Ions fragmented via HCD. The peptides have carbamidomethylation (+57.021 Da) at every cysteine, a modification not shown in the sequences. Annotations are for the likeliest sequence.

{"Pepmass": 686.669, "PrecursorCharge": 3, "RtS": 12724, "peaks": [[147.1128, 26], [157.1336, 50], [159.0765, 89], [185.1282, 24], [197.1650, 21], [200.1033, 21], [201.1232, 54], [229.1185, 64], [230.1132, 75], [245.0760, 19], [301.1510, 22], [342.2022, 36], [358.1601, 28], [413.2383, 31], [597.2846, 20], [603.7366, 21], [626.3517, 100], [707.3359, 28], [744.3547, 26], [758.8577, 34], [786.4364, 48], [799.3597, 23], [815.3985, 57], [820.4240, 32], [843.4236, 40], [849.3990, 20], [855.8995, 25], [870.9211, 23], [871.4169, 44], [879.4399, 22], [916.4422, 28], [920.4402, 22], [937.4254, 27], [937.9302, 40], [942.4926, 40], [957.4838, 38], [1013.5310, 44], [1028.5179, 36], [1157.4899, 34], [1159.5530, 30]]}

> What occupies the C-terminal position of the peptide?
K, that is, lysine.

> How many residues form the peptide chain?
Residues: 19.

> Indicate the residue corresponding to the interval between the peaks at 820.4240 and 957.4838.
The match is histidine (H): gap 137.0598, residue mass 137.0589.

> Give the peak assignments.
- b2, 159.0765
- b3, 230.1132
- y14²⁺, 815.3985
- y2-NH3, 201.1232
- y15-NH3²⁺ M+1, 871.4169
- y8, 957.4838
- y9, 1028.5179
- y13²⁺, 758.8577
- y7, 820.4240
- y10, 1159.5530
- y6, 707.3359
- int LDE, 358.1601
- y1, 147.1128
- y15-NH3²⁺, 870.9211
- b4, 301.1510
- y15²⁺, 879.4399

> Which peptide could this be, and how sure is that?
SAAAQLDELMAHLTEMQAK
How sure: 90%

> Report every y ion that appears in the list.
y1, y6, y7, y8, y9, y10, y13, y14 and y15.

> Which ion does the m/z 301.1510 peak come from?
Peak at m/z 301.1510, assigned b4: the first 4 residues (SAAA), charge 1+.